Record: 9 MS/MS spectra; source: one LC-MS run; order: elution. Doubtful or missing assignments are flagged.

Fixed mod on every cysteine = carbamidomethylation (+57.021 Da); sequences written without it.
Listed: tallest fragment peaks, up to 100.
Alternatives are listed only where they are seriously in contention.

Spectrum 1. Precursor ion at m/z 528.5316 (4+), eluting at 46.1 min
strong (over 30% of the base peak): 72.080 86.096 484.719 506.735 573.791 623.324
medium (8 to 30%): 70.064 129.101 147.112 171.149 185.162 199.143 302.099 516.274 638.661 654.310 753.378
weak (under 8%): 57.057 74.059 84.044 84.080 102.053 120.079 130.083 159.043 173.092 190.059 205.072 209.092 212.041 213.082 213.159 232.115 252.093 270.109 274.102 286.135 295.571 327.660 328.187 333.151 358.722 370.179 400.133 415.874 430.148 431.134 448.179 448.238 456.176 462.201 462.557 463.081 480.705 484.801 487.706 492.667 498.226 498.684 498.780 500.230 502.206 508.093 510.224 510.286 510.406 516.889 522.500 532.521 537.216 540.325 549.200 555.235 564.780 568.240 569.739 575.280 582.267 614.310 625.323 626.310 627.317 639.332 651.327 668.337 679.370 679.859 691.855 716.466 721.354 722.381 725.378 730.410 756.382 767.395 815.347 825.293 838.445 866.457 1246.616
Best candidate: VVGPDGEVIVN[Deamidated]GEEIRDGKK (0.90)
Precursor error: +3.2 ppm
Intensity explained: 48%
Taxon: Haloferax mediterranei
Precursor neutral mass: 2110.097 Da
Order taken from the database: G3-E7, G12-E14, I15-K19
Labelled peaks:
147.112	y1
74.059	y1++
358.722	y6++
516.274	y9++
573.791	y10++
623.324	y11++
679.859	y12++
199.143	b2
654.310	b7
753.378	b8
866.457	b9
129.101	y1-H2O
564.780	y10-H2O++
614.310	y11-H2O++
171.149	a2
626.310	a7
725.378	a8
185.162	internal VI-CO
213.159	internal VI
270.109	internal GPD
328.187	internal IVN[Deamidated]
70.064	Imm-P
72.080	Imm-V
84.044	Imm-E-H2O
84.080	Imm-K-NH3
86.096	Imm-L/I

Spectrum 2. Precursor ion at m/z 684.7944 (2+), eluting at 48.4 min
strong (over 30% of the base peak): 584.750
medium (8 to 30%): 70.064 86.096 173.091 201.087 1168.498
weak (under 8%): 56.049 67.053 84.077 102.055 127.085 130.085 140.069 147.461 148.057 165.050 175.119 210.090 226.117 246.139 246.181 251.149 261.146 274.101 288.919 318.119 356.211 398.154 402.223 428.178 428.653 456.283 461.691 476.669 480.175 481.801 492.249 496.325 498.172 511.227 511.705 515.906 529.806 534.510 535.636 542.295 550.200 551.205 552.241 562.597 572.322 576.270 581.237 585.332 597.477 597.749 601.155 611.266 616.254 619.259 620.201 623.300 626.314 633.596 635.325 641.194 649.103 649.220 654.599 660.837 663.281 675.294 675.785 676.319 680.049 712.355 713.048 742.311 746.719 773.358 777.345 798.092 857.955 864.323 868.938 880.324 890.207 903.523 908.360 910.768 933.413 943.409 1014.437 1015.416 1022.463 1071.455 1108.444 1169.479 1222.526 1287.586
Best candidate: AEPGADSTEIDIE, carrying a sodium ion in place of a proton (+21.982 Da) at an undetermined site (0.90)
Taxon: Haloferax mediterranei
Precursor neutral mass: 1367.574 Da
Labelled peaks:
261.146	y2
398.154	y3
1014.437	y9
1071.455	y10
1168.498	y11
201.087	b2
1108.444	b11
173.091	a2
675.785	precursor-H2O++
226.117	internal PGA
428.178	internal PGADS
70.064	Imm-P
86.096	Imm-L/I
102.055	Imm-E

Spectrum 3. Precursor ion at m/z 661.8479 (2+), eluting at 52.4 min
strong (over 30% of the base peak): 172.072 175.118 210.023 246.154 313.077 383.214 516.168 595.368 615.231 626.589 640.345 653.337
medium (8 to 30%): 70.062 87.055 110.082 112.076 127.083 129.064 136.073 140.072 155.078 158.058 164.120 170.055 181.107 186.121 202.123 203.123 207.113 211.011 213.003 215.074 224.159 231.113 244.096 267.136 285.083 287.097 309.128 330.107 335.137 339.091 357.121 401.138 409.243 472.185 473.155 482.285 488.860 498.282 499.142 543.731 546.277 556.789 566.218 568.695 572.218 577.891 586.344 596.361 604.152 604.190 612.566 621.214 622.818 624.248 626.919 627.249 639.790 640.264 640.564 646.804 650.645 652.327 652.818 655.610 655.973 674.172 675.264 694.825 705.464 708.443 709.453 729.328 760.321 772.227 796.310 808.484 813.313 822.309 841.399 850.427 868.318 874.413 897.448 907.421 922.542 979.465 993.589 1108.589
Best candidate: [Carbamyl]-NGDADVILVHAR (0.85)
Precursor error: +5.6 ppm
Intensity explained: 29%
Precursor neutral mass: 1321.681 Da
Order taken from the database: none
Labelled peaks:
175.118	y1
246.154	y2
383.214	y3
482.285	y4
595.368	y5
708.443	y6
922.542	y8
993.589	y9
1108.589	y10
158.058	b1
215.074	b2
330.107	b3
401.138	b4
516.168	b5
615.231	b6
841.399	b8
313.077	b3-NH3
499.142	b5-NH3
653.337	precursor-NH3++
87.055	Imm-N

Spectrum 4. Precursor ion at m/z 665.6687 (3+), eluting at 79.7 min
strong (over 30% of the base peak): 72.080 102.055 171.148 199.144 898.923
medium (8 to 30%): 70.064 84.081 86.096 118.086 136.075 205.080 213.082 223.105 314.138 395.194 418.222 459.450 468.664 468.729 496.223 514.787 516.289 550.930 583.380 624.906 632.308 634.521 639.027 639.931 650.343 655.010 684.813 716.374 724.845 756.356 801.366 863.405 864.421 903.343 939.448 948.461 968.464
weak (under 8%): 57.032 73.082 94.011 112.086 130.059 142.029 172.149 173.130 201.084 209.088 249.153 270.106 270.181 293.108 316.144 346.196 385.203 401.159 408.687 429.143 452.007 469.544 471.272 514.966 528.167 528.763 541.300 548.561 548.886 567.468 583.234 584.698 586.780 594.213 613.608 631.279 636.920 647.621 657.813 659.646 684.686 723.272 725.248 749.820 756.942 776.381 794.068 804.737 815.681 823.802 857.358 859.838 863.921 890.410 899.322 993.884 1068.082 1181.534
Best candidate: VVADVTFDVPDVAEVQNR with a sodium ion in place of a proton (+21.982 Da); the site is not settled (0.90)
Taxon: Haloferax mediterranei
Precursor neutral mass: 1993.984 Da
Labelled peaks:
516.289	y4
716.374	y6
632.308	y11++
756.356	y13++
863.405	y15++
898.923	y16++
948.461	y17++
199.144	b2
270.181	b3
385.203	b4
968.464	b9
890.410	y16-NH3++
939.448	y17-H2O++
171.148	a2
70.064	Imm-P
72.080	Imm-V
102.055	Imm-E
112.086	Imm-R-NH3
73.082	Imm-V isotope

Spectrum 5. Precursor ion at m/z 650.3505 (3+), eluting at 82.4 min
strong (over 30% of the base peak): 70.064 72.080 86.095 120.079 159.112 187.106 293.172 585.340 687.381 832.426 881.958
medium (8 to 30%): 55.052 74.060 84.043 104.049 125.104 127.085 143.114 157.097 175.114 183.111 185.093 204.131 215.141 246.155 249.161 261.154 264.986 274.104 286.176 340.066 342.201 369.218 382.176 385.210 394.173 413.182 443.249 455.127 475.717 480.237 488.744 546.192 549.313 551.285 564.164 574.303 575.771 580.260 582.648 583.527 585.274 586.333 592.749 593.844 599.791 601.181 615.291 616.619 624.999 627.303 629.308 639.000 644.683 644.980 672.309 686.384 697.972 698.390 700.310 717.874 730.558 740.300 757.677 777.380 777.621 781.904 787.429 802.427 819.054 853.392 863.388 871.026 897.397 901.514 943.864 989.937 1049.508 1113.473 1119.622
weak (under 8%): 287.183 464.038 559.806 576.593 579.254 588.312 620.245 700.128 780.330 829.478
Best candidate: SVVTESDIPVLTTPIEAR with a sodium ion in place of a proton (+21.982 Da); the site is not settled (0.90)
Taxon: Haloferax mediterranei
Precursor neutral mass: 1948.030 Da
Labelled peaks:
246.155	y2
585.340	y5
293.172	y5++
686.384	y6
787.429	y7
781.904	y14++
832.426	y15++
881.958	y16++
588.312	y16+++
187.106	b2
286.176	b3
740.300	b7
853.392	b8
1049.508	b10
385.210	y7-H2O++
369.218	b4-H2O
159.112	a2
70.064	Imm-P
72.080	Imm-V
74.060	Imm-T
84.043	Imm-E-H2O
86.095	Imm-L/I

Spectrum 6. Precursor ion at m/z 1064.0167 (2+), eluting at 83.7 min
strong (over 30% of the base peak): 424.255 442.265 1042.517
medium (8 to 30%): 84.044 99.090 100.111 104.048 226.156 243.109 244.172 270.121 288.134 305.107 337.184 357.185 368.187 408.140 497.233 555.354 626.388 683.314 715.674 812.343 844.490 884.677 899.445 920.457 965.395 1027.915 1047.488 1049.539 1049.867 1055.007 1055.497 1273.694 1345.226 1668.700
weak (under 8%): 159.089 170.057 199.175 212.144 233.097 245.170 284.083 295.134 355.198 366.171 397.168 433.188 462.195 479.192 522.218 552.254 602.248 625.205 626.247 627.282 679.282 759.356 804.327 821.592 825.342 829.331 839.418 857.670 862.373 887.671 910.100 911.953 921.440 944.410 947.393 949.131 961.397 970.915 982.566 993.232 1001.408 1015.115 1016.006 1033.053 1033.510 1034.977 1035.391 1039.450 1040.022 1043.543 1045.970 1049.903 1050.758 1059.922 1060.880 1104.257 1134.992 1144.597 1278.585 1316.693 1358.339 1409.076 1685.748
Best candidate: WTYTMEK[Carbamyl]NADAFAIPTPK (0.35)
Precursor neutral mass: 2126.019 Da
Labelled peaks:
442.265	y4
555.354	y5
626.388	y6
844.490	y8
1144.597	y11
920.457	y16++
288.134	b2
552.254	b4
812.343	b6
1685.748	b14
226.156	y2-H2O
424.255	y4-H2O
911.953	y16-NH3++
270.121	b2-H2O
433.188	b3-H2O
159.089	a1
1055.007	precursor-H2O++
1055.497	precursor-NH3++
357.185	internal K[Carbamyl]NA
84.044	Imm-E-H2O

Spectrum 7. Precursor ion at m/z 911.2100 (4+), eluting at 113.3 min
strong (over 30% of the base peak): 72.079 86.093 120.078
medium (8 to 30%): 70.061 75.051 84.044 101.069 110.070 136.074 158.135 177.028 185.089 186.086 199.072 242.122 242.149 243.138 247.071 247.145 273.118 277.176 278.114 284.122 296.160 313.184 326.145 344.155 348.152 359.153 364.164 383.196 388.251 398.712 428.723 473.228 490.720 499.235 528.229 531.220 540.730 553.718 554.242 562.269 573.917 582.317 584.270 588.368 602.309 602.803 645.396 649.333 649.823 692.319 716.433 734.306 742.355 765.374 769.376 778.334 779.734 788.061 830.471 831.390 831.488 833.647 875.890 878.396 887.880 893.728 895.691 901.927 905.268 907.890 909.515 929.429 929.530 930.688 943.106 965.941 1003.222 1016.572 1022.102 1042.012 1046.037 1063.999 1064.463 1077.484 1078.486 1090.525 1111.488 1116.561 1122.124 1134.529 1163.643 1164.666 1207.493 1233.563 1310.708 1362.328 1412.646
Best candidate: YNSAAELVNQIQTEGQNSPADVFFSVNAGSLGALK selected as M+2 (0.80)
Precursor neutral mass: 3640.811 Da (M+2 peak)
Labelled peaks:
388.251	y4
588.368	y6
645.396	y7
716.433	y8
830.471	y9
929.530	y10
1016.572	y11
1163.643	y12
582.317	y12++
1310.708	y13
278.114	b2
1090.525	b10
831.390	b8-NH3
242.149	internal LGA
273.118	internal NSA
284.122	internal PAD
344.155	internal NSAA
359.153	internal QTE
72.079	Imm-V
84.044	Imm-E-H2O
120.078	Imm-F
136.074	Imm-Y

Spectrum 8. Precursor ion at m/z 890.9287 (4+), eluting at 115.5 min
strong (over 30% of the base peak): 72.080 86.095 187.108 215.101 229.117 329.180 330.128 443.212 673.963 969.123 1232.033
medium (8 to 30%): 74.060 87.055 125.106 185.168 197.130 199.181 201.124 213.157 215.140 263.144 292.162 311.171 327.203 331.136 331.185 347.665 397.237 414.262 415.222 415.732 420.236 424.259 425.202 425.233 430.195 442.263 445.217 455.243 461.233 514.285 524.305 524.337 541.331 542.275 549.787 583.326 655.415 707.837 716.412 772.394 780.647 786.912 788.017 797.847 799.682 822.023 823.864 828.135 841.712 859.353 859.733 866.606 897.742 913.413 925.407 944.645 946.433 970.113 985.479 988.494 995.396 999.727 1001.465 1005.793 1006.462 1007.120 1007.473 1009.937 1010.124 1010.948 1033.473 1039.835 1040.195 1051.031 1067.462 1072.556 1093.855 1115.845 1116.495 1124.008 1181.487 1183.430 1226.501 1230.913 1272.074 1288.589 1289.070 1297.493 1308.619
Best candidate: DVDLVLNTLITDIDPEGHTVTAHDGTEFDYDK selected as M+2 (0.80) / DVDLVLN[Deamidated]TLITDIDPEGHTVTAHDGTEFDYDK selected as M+1 (0.10)
The extra dalton could be deamidation or an isotope peak.
Taxon: Haloferax mediterranei
Precursor neutral mass: 3559.686 Da (M+2 peak)
Labelled peaks (top candidate):
74.060	y1++
425.202	y3
1226.501	y10
1009.937	y18++
1067.462	y19++
1124.008	y20++
1181.487	y21++
788.017	y21+++
1232.033	y22++
1288.589	y23++
1006.462	y27+++
215.101	b2
330.128	b3
443.212	b4
542.275	b5
1072.556	b20-NH3++
187.108	a2
514.285	a5
311.171	internal LNT-H2O
327.203	internal VLN
329.180	internal LNT
442.263	internal LNTL
72.080	Imm-V
86.095	Imm-L/I
87.055	Imm-N

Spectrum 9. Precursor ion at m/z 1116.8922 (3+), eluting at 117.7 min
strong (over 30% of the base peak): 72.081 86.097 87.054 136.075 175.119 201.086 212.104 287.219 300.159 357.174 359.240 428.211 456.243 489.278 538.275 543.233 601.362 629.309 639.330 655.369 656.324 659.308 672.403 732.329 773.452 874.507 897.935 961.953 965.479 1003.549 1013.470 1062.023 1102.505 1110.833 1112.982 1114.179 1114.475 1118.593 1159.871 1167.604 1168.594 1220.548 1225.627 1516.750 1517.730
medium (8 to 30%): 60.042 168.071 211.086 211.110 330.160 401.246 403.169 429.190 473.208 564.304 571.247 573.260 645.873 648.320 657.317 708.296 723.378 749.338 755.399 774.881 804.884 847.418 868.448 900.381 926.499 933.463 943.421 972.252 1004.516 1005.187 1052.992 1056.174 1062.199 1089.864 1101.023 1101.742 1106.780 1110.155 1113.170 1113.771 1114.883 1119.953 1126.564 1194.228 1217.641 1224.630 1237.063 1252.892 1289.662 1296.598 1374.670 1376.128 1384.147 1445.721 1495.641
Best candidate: AEVQDIDEIIVSLGAN[Deamidated]YAAEQDQTTAIEALR selected as M+1 (0.80) / AEVQDIDEIIVSLGANYAAEQDQTTAIEALR selected as M+2 (0.05) / AEVQDIDEIIVSLGANYAAEQDQ[Deamidated]TTAIEALR selected as M+1 (0.05)
The extra dalton could be deamidation or an isotope peak.
Taxon: Haloferax mediterranei
Precursor neutral mass: 3347.655 Da (M+1 peak)
Labelled peaks (top candidate):
175.119	y1
359.240	y3
601.362	y5
672.403	y6
773.452	y7
874.507	y8
1374.670	y12
1445.721	y13
723.378	y13++
1516.750	y14
897.935	y16++
933.463	y17++
961.953	y18++
1062.023	y20++
1224.630	y23++
201.086	b2
300.159	b3
428.211	b4
543.233	b5
656.324	b6
900.381	b8
1013.470	b9
1126.564	b10
1225.627	b11
655.369	y6-NH3
1052.992	y20-H2O++
357.174	internal EVQ
456.243	internal VQDI
72.081	Imm-V
86.097	Imm-L/I
136.075	Imm-Y

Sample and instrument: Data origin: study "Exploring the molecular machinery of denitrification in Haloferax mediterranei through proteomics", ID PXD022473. Source organism: Haloferax mediterranei ATCC 33500. Sample details: strain: R-4 (ATCC 33500); material: membrane fraction (detergent micelles); genotype: wild type; treatment: anaerobic with 50 mM nitrate (denitrifying); time: 6 days anaerobic incubation; medium: 20% salt water with 0.5% yeast extract; extract: Triton X-100 solubilised membrane proteins; method: reversed-phase peptide LC, positive ESI QTOF, Auto MS/MS. The peptides come from proteins digested with trypsin. The technique used to fragment the peptides was CID.